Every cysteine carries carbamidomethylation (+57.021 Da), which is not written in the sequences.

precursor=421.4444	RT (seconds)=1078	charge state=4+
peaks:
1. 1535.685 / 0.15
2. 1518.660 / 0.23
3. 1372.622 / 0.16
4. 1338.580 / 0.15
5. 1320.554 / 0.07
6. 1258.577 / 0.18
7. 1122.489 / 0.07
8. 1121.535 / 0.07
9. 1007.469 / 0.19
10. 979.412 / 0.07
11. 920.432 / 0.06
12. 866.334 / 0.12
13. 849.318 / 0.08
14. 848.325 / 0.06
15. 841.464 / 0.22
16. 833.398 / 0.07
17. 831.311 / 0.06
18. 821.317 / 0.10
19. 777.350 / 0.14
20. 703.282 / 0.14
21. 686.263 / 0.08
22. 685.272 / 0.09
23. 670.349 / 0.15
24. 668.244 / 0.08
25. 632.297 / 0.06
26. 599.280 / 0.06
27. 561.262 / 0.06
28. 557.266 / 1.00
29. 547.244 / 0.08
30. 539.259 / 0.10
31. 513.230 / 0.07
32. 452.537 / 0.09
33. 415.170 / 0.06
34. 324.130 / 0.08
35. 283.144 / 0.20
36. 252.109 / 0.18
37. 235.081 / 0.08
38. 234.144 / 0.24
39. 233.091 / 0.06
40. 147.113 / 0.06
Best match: FYNHNSSYIHGESK [very high]
PTMs: none
Protein match: Rasputin (rin, Q9NH72)
Location: 38-51
Observed mass: 1681.748 Da
Order taken from the database: S6-Y8, H10-E12
Fragment annotation: 557.266 (y5); 234.144 (y2); 283.144 (a2); 1007.469 (y9); 1258.577 (y11); 252.109 (internal-NH); 1372.622 (y12); 670.349 (y6); 1535.685 (y13); 539.259 (y5-H2O); 324.130 (internal-HGE); 561.262 (y10²⁺); 147.113 (y1); 415.170 (internal-YNH)

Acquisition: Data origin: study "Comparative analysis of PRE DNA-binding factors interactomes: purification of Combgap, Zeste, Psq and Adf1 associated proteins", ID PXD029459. Derived from Drosophila melanogaster. Sample details: strain: S2 cells; material: nuclear extract; extract: immunoprecipitation eluate. Digestion enzyme: trypsin. Measured on Orbitrap Fusion Lumos.